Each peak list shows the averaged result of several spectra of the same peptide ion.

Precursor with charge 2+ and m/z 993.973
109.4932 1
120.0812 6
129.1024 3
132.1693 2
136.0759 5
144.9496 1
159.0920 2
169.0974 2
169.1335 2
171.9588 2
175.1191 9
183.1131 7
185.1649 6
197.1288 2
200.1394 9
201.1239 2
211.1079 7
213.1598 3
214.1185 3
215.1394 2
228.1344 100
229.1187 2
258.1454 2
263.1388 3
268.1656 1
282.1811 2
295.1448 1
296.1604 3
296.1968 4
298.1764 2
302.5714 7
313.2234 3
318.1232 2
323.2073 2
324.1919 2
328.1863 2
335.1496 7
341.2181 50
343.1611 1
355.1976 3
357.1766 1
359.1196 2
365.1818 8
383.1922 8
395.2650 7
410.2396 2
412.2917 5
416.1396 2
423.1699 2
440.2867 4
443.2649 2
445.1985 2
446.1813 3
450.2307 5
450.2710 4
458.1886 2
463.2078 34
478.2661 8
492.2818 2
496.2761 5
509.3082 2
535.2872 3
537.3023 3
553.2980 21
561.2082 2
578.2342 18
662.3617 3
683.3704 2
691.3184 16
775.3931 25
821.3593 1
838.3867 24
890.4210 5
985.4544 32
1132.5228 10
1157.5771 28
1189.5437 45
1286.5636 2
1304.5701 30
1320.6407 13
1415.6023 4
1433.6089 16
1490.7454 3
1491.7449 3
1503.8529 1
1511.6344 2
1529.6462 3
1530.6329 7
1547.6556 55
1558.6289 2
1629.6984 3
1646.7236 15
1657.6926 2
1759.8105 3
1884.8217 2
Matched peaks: 175.1191 = y1; 335.1496 = y2; 463.2078 = y3; 578.2342 = y4; 691.3184 = y5; 838.3867 = y6; 985.4544 = y7; 1132.5228 = y8; 1189.5437 = y9; 1304.5701 = y10; 1433.6089 = y11; 1547.6556 = y12; 1646.7236 = y13; 1759.8105 = y14; 228.1344 = b2; 341.2181 = b3; 440.2867 = b4; 683.3704 = b6; 318.1232 = y2-NH3; 445.1985 = y3-H2O; 446.1813 = y3-NH3; 561.2082 = y4-NH3; 821.3593 = y6-NH3; 1286.5636 = y10-H2O; 1415.6023 = y11-H2O; 1529.6462 = y12-H2O; 1530.6329 = y12-NH3; 1629.6984 = y13-NH3; 211.1079 = b2-NH3; 323.2073 = b3-H2O; 324.1919 = b3-NH3; 537.3023 = b5-NH3; 200.1394 = a2; 313.2234 = a3; 412.2917 = a4; 185.1649 = LV-CO internal; 201.1239 = LD-CO internal; 213.1598 = LV internal; 214.1185 = VN internal; 229.1187 = LD internal; 295.1448 = FF internal; 343.1611 = VNE internal; 357.1766 = LDQ internal; 359.1196 = NED internal; 416.1396 = NEDG internal; 458.1886 = VNED internal; 120.0812 = immonium F
Best candidate: LNLVNEDGFFFLDQC(+57.02)R (99%)
PTMs: carbamidomethylation on C15
Molecular formula: C89H131N23O27S
Backbone bonds with an ion: 14 of 15
Order taken from the database: L1-N2

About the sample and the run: Sample from Escherichia coli. Spectra were acquired by HCD fragmentation.